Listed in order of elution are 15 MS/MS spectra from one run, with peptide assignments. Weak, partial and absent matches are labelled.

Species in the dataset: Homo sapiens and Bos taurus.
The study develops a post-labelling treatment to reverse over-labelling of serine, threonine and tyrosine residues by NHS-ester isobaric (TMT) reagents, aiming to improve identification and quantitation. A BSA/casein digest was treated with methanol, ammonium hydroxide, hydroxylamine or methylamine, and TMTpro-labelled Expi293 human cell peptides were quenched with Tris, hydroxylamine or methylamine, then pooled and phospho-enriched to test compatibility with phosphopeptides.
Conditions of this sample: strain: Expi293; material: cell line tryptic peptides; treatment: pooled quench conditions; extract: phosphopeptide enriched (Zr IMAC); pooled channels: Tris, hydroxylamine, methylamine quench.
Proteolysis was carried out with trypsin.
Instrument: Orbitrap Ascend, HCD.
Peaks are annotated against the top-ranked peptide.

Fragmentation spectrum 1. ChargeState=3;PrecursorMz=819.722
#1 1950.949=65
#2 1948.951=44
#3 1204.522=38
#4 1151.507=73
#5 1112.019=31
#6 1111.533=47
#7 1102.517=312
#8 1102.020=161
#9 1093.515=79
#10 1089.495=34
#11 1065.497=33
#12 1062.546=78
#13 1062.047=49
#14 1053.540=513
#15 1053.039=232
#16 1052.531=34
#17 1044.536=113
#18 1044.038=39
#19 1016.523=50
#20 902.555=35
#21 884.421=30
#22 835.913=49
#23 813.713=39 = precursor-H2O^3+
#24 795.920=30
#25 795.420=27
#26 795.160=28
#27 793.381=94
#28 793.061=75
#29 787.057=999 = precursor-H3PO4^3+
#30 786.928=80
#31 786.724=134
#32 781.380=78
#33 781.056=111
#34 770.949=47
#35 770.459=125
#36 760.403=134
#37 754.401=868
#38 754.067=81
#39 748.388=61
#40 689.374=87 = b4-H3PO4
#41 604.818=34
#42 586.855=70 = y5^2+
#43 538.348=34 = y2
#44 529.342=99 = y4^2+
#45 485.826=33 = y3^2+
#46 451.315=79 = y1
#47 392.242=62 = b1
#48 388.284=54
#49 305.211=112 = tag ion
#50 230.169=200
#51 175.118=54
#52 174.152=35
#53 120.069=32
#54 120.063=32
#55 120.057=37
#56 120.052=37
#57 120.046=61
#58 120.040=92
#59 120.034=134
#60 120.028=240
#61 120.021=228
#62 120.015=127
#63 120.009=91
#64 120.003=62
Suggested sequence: [TMTpro]-SLS[Phospho]DSES[Phospho]DDSK[TMTpro]SK[TMTpro] (about even); alternatively [TMTpro]-SLS[Phospho]DS[Phospho]ESDDSK[TMTpro]SK[TMTpro] (about even); alternatively [TMTpro]-SLSDS[Phospho]ES[Phospho]DDSK[TMTpro]SK[TMTpro] (less likely)
Measured neutral mass: 2456.144 Da

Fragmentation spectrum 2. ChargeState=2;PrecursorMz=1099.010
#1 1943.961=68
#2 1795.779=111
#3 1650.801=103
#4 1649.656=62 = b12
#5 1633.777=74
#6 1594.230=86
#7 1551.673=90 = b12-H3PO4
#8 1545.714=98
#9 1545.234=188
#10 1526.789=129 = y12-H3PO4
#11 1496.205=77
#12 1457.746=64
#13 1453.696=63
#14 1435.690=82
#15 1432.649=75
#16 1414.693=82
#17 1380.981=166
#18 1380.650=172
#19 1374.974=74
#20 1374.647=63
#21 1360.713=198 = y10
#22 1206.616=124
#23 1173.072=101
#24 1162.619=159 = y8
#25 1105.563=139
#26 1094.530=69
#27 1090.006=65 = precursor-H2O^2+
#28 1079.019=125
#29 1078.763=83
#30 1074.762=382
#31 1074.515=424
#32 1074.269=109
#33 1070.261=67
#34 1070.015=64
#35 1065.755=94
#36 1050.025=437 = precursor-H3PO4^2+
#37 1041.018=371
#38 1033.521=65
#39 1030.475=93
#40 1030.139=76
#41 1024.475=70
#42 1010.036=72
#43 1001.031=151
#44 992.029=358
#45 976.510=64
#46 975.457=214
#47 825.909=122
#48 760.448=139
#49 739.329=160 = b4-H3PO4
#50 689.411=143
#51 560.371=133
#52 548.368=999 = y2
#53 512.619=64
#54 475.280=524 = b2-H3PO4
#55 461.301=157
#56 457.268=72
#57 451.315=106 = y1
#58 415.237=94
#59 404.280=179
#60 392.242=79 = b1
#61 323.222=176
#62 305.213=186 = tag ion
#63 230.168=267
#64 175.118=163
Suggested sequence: [TMTpro]-ST[Phospho]PS[Phospho]PTPVESSDPK[TMTpro] (highly likely)
Molecular formula: C76[13C]14H149N17[15N]4O37P2 | Share of listed intensity explained: 32% | Bond coverage: 5 of 13 | From protein: Zinc finger protein 358 (ZNF358, Q9NW07) | Residues: 484-497 | Organism: Homo sapiens | Measured neutral mass: 2196.005 Da

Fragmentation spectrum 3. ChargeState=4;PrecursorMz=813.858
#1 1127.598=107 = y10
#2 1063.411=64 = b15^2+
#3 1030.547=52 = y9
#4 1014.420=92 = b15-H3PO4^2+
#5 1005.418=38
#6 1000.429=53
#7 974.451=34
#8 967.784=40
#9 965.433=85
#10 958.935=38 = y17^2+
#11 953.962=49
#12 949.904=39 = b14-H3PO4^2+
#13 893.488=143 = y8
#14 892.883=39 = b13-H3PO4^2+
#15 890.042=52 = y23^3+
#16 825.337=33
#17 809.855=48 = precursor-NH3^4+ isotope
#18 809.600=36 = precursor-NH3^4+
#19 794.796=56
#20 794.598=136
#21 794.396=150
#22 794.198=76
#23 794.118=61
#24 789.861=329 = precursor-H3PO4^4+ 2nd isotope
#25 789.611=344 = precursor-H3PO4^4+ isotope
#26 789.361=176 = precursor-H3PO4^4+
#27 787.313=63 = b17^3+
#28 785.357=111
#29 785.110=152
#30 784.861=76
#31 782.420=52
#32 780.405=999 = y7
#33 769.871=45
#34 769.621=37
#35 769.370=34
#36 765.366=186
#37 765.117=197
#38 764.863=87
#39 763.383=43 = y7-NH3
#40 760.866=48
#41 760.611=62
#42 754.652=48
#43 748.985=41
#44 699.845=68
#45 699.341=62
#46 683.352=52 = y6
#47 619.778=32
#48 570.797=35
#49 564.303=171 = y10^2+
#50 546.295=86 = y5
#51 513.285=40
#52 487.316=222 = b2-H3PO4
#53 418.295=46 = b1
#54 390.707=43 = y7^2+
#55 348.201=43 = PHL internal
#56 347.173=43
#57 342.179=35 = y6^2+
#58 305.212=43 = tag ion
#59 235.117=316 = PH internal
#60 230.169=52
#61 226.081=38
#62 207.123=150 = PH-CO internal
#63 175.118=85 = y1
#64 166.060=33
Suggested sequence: [TMTpro]-LS[Phospho]PERS[Phospho]SDSESNENEPHLPHGVSQR (about even); alternatively [TMTpro]-LS[Phospho]PERSS[Phospho]DSESNENEPHLPHGVSQR (about even); alternatively [TMTpro]-LS[Phospho]PERSSDS[Phospho]ESNENEPHLPHGVSQR (less likely)
From protein: Zinc phosphodiesterase ELAC protein 2 (ELAC2, Q9BQ52) | Residues: 207-231 | Organism: Homo sapiens | Measured neutral mass: 3251.403 Da

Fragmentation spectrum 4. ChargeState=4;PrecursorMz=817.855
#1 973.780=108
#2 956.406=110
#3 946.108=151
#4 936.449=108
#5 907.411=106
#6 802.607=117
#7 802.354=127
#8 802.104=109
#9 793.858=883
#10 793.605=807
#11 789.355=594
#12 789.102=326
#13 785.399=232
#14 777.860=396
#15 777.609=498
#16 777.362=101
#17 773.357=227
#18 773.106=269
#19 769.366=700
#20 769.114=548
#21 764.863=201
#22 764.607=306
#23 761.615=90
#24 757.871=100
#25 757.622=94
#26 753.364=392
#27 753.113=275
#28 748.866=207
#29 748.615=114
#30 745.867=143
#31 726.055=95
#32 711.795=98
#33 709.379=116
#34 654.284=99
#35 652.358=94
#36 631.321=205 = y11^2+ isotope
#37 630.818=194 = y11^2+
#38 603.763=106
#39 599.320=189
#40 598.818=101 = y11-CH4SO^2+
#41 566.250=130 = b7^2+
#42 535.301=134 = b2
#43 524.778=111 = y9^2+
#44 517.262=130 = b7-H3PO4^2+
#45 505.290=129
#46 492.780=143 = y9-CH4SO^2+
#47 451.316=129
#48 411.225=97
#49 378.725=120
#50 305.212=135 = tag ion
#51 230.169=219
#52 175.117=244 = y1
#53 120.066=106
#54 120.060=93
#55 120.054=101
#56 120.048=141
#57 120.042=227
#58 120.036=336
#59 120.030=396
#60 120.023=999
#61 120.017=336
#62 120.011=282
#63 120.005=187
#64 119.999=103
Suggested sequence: [TMTpro]-TEARS[Phospho]SDEENGPPSS[Phospho]PDLDRIAASM[Oxidation]R (less likely); alternatively [TMTpro]-TEARSS[Phospho]DEENGPPSS[Phospho]PDLDRIAASM[Oxidation]R (less likely); alternatively [TMTpro]-TEARS[Phospho]SDEENGPPS[Phospho]SPDLDRIAASM[Oxidation]R (less likely)
Measured neutral mass: 3267.391 Da

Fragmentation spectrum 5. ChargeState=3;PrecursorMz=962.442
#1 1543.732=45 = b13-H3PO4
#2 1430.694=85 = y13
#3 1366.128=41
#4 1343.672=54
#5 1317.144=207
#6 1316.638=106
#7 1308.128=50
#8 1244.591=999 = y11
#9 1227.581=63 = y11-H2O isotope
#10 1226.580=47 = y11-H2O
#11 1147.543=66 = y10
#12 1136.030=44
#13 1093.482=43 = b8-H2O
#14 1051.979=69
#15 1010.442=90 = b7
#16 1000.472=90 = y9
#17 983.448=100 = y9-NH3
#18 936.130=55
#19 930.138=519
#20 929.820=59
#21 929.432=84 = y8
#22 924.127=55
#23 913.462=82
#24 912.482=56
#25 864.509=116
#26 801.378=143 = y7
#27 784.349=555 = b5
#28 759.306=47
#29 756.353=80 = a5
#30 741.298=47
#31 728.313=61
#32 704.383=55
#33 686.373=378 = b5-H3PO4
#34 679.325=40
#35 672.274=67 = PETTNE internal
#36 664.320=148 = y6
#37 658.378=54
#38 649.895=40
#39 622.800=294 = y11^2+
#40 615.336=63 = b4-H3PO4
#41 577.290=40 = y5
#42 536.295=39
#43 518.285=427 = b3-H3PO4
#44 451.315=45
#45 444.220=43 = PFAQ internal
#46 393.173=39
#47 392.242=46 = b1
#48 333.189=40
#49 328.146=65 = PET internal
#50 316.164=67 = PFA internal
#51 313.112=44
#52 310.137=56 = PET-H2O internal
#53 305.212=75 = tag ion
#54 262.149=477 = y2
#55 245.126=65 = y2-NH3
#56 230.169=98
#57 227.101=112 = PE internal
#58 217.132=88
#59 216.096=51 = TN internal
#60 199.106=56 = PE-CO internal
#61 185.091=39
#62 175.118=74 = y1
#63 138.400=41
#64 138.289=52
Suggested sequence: [TMTpro]-SGS[Phospho]PAPETTNESVPFAQHSSLDSR (almost certain)
Molecular formula: C112[13C]7H187N32[15N]2O47P | Share of listed intensity explained: 68% | Bond coverage: 13 of 23 | Measured neutral mass: 2884.304 Da

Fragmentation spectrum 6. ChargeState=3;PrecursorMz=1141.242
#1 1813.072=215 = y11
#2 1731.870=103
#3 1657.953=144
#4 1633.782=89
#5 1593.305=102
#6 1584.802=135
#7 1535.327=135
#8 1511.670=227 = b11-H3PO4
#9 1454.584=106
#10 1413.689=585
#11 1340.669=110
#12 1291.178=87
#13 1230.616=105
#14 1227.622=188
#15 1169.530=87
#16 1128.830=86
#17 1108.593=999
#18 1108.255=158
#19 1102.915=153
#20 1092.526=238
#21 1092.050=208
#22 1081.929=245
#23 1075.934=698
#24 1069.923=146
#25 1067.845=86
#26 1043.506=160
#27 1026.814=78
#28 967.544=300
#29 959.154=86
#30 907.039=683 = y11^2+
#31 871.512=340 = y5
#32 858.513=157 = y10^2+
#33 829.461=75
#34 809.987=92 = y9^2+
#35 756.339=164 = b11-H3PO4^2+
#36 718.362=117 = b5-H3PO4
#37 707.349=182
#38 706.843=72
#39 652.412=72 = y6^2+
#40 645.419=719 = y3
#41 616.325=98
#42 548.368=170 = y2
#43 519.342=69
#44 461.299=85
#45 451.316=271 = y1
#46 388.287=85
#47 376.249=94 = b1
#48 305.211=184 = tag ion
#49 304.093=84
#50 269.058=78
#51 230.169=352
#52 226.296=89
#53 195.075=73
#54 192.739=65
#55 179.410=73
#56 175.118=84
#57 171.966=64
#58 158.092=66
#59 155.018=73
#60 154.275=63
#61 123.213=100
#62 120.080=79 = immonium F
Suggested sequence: [TMTpro]-AASS[Phospho]DQLRDNS[Phospho]PPPAFK[TMTpro]PEPPK[TMTpro] (about even); alternatively [TMTpro]-AAS[Phospho]SDQLRDNS[Phospho]PPPAFK[TMTpro]PEPPK[TMTpro] (less likely)
From protein: Tight junction protein 2 (TJP2, Q9UDY2) | Residues: 976-997 | Organism: Homo sapiens | Measured neutral mass: 3420.704 Da

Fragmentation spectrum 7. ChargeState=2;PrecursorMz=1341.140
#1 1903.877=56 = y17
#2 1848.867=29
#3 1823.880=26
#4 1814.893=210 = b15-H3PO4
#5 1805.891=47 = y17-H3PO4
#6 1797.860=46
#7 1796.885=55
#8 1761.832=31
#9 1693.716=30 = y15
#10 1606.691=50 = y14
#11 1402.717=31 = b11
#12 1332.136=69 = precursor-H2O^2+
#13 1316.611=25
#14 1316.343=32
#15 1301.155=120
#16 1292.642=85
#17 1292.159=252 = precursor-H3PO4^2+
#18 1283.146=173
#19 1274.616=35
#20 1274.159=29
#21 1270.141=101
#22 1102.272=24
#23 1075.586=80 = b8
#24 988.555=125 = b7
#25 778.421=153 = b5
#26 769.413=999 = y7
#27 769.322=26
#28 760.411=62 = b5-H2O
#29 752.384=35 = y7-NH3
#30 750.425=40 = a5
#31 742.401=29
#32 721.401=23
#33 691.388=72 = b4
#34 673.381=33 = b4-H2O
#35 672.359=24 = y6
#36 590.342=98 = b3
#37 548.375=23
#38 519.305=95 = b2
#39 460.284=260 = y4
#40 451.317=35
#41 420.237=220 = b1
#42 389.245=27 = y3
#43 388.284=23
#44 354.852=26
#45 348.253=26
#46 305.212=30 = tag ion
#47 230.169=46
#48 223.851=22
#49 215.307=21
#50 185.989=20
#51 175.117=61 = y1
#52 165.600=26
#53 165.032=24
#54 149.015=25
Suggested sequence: [TMTpro]-DVATSPISPTENNTT[Phospho]PPDALTR (highly likely); alternatively [TMTpro]-DVATSPISPTENNT[Phospho]TPPDALTR (less likely)
Molecular formula: C104[13C]7H183N28[15N]2O44P | Share of listed intensity explained: 72% | Bond coverage: 13 of 21 | Measured neutral mass: 2680.265 Da

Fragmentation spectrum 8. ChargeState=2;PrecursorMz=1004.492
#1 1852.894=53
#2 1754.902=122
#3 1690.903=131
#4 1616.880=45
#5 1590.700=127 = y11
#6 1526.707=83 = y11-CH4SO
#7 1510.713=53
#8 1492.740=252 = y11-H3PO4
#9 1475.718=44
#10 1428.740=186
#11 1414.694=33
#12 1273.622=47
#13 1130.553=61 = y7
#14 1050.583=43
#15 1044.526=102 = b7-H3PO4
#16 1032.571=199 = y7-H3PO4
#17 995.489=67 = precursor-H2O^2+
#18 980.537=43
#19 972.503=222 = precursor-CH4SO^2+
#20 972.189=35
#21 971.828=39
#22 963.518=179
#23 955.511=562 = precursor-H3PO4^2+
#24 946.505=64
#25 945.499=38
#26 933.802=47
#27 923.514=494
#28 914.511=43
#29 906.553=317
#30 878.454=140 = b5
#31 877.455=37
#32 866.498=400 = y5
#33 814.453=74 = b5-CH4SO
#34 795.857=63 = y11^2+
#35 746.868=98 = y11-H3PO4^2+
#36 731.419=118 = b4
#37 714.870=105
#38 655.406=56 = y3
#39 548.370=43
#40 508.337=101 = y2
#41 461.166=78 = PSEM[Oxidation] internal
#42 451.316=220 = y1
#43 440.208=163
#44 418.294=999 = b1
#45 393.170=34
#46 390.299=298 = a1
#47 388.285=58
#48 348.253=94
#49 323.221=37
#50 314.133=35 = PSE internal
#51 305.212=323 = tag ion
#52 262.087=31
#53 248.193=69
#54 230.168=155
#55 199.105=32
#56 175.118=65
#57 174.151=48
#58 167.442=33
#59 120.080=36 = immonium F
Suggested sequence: [TMTpro]-IPSEM[Oxidation]PS[Phospho]PNFGK[TMTpro] (almost certain)
Molecular formula: C74[13C]14H141N16[15N]4O28PS | Share of listed intensity explained: 61% | Bond coverage: 7 of 11 | From protein: Sodium-dependent neutral amino acid transporter B(0)AT2 (SLC6A15, Q9H2J7) | Residues: 681-692 | Organism: Homo sapiens | Measured neutral mass: 2006.969 Da

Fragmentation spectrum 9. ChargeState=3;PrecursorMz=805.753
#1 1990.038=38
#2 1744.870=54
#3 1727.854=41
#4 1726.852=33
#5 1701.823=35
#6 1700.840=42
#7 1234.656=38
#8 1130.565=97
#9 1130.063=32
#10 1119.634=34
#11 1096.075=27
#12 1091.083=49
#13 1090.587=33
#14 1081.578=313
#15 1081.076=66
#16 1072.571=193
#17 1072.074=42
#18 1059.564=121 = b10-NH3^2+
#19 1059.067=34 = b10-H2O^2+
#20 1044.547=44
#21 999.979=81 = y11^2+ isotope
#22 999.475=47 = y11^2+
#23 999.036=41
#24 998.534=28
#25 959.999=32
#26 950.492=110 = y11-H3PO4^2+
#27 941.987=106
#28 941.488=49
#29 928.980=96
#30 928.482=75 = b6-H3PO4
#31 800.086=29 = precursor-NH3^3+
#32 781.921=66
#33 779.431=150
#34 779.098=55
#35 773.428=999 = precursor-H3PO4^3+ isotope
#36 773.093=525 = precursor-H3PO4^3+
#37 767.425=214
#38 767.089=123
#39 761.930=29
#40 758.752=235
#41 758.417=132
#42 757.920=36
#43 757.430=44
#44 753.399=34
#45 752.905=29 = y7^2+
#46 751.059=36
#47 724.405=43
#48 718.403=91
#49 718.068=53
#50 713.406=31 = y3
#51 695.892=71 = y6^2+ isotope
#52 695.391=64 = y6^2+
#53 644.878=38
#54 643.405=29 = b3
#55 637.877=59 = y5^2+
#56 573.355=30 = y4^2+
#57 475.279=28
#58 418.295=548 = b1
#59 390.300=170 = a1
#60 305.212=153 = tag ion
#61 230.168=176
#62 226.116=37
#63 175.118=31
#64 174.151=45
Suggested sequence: [TMTpro]-LPQTS[Phospho]DDEK[TMTpro]K[TMTpro]DF (more likely than not); alternatively [TMTpro]-LPQT[Phospho]SDDEK[TMTpro]K[TMTpro]DF (less likely)
From protein: SRA stem-loop-interacting RNA-binding protein, mitochondrial (SLIRP, Q9GZT3) | Residues: 98-109 | Organism: Homo sapiens | Measured neutral mass: 2414.237 Da

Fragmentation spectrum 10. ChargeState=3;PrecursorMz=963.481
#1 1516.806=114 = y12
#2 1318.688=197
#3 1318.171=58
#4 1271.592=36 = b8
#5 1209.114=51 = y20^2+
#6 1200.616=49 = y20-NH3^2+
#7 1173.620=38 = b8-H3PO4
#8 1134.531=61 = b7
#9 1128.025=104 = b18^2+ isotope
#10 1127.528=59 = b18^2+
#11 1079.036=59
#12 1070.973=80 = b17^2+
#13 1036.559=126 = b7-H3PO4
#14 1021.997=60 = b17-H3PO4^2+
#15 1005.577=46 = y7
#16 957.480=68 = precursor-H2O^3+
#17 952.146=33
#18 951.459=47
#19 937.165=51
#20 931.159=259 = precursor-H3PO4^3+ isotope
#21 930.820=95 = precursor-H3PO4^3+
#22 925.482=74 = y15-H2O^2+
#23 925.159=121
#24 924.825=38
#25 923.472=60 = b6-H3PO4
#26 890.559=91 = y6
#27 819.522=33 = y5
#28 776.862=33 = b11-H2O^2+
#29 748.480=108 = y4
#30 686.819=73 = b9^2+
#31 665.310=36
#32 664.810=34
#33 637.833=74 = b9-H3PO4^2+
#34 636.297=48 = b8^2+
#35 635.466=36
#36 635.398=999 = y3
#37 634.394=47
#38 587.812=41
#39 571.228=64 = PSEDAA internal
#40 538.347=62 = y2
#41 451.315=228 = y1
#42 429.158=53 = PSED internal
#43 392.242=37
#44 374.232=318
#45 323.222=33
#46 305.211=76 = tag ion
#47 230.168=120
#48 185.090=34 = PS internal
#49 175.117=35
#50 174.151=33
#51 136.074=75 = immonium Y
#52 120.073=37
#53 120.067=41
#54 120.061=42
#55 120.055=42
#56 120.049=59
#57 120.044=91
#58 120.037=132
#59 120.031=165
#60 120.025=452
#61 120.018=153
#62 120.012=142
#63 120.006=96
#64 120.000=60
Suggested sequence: [TMTpro]-S[Phospho]PSTTYLHTPTPSEDAAIPSK[TMTpro] (more likely than not); alternatively [TMTpro]-SPS[Phospho]TTYLHTPTPSEDAAIPSK[TMTpro] (less likely); alternatively [TMTpro]-SPSTT[Phospho]YLHTPTPSEDAAIPSK[TMTpro] (less likely); alternatively [TMTpro]-SPST[Phospho]TYLHTPTPSEDAAIPSK[TMTpro] (less likely)
From protein: Chromatin assembly factor 1 subunit A (CHAF1A, Q13111) | Residues: 775-795 | Organism: Homo sapiens | Measured neutral mass: 2887.421 Da

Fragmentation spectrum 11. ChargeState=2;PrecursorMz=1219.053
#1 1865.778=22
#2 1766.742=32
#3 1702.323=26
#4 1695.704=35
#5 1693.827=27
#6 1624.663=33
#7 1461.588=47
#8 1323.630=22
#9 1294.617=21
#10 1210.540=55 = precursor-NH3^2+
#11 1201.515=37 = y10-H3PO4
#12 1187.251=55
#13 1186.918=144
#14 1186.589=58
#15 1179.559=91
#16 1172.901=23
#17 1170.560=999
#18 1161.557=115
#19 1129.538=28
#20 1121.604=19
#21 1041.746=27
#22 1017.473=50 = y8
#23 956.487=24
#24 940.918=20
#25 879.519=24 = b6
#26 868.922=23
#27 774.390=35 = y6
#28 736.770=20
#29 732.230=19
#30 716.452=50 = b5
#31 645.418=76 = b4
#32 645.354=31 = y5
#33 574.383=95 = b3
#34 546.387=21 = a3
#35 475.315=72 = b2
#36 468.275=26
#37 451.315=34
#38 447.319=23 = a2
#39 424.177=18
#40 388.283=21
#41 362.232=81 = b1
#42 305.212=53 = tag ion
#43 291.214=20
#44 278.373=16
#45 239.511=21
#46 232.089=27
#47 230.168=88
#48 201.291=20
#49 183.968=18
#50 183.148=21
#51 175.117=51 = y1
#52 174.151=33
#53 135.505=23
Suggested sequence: [TMTpro]-GLVAAYSGDS[Phospho]DNEEELVER (more likely than not); alternatively [TMTpro]-GLVAAYS[Phospho]GDSDNEEELVER (less likely)
Measured neutral mass: 2436.091 Da

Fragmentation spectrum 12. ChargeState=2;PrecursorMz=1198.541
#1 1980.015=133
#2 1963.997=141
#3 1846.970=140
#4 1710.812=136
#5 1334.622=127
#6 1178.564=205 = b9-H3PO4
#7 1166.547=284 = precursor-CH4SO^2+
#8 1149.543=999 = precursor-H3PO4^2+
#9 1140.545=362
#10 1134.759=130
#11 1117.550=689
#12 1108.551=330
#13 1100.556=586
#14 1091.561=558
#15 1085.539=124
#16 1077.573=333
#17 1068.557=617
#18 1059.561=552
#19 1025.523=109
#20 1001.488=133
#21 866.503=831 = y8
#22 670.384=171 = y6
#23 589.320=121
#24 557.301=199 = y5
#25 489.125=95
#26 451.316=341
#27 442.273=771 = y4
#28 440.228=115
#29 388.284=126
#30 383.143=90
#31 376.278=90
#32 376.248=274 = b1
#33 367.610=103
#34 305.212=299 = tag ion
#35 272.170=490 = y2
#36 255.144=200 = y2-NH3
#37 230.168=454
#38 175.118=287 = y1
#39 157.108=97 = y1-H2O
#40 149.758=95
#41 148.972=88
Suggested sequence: [TMTpro]-AGM[Oxidation]S[Phospho]SNQSISS[Phospho]PVLDAVPR (about even); alternatively [TMTpro]-AGM[Oxidation]SS[Phospho]NQSISS[Phospho]PVLDAVPR (less likely); alternatively [TMTpro]-AGM[Oxidation]S[Phospho]SNQSIS[Phospho]SPVLDAVPR (less likely)
Measured neutral mass: 2395.067 Da

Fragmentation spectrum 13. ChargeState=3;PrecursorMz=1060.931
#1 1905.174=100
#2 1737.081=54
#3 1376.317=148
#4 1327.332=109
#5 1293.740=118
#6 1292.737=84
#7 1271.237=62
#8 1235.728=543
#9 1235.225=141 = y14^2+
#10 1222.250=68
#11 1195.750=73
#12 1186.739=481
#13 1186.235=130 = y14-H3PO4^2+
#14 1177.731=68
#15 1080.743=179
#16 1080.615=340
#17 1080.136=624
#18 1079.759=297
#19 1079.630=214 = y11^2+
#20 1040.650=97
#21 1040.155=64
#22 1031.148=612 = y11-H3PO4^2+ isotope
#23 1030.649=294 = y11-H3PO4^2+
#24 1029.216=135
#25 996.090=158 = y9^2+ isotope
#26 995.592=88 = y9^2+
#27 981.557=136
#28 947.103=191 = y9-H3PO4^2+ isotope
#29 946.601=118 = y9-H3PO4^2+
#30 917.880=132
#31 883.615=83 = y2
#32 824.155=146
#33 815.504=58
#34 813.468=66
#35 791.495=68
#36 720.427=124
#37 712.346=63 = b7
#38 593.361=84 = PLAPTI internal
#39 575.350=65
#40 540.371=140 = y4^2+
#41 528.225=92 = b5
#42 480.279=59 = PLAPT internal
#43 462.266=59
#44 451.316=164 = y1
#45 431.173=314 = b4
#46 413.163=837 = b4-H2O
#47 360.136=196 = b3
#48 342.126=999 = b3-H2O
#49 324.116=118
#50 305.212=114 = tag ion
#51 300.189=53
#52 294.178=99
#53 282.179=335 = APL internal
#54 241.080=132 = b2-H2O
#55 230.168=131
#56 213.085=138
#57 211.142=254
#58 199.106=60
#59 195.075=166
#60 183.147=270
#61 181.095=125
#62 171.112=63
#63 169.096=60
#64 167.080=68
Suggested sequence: [Acetyl]-SETAPLAPTIPAPAEK[TMTpro]T[Phospho]PVK[TMTpro]K[TMTpro] (highly likely)
Molecular formula: C123[13C]21H242N27[15N]6O43P | Share of listed intensity explained: 48% | Bond coverage: 9 of 20 | From protein: Histone H1.3 (H1-3, P16402) | Residues: 2-22 | Organism: Homo sapiens | Measured neutral mass: 3179.771 Da

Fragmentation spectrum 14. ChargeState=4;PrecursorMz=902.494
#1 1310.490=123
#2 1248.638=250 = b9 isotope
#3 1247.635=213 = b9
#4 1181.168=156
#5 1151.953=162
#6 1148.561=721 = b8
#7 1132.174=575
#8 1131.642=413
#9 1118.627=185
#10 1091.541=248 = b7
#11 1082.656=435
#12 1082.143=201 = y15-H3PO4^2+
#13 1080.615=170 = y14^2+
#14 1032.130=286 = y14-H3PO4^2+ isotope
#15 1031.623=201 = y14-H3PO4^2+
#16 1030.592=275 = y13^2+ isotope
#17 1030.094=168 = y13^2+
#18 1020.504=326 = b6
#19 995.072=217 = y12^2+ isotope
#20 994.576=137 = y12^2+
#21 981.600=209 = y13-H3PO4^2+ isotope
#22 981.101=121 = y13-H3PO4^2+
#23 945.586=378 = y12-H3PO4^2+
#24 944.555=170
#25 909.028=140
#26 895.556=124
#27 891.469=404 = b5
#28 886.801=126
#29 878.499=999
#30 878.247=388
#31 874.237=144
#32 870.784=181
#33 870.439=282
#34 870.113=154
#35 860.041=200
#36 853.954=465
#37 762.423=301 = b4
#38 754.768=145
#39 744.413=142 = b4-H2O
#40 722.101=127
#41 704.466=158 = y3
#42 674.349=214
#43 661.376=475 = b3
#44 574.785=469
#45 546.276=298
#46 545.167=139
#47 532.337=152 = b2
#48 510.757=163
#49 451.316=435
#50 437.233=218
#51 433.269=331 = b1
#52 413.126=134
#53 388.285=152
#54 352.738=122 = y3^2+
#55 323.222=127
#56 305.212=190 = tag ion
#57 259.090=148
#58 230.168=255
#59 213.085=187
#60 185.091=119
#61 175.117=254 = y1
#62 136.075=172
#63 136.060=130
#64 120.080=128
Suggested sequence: [TMTpro]-QVETEEAGVVTTATASVNLK[TMTpro]VS[Phospho]PK[TMTpro]R (more likely than not); alternatively [TMTpro]-QVETEEAGVVTTATAS[Phospho]VNLK[TMTpro]VSPK[TMTpro]R (less likely); alternatively [TMTpro]-QVETEEAGVVTTAT[Phospho]ASVNLK[TMTpro]VSPK[TMTpro]R (less likely)
From protein: PC4 and SFRS1-interacting protein (PSIP1, O75475) | Residues: 156-180 | Organism: Homo sapiens | Measured neutral mass: 3605.947 Da

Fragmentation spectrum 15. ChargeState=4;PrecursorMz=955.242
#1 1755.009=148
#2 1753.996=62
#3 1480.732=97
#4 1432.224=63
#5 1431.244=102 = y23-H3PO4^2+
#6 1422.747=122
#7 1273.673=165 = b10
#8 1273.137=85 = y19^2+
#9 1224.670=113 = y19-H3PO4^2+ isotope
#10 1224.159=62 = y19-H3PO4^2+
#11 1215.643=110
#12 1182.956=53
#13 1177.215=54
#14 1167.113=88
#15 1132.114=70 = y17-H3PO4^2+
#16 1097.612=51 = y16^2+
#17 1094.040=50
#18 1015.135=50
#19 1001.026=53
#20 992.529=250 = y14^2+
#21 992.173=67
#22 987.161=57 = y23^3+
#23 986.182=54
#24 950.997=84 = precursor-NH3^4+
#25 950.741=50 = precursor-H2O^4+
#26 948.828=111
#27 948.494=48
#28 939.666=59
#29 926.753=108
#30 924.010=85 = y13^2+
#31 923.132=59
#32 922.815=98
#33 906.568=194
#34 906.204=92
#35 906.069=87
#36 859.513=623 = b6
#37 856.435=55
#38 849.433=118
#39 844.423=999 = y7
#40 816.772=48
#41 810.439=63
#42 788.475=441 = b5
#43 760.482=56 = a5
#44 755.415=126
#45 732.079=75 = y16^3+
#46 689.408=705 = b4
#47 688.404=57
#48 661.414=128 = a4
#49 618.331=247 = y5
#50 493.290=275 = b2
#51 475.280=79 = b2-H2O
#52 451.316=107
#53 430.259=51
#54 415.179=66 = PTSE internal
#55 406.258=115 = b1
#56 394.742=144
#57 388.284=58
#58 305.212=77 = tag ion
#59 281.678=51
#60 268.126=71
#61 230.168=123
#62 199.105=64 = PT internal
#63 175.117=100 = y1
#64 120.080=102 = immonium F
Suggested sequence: [TMTpro]-TSPVVAPTSEPSS[Phospho]PLHTQLLK[TMTpro]DPEPAFQR (highly likely)
Molecular formula: C155[13C]14H272N39[15N]4O54P | Share of listed intensity explained: 64% | Bond coverage: 12 of 28 | Measured neutral mass: 3816.939 Da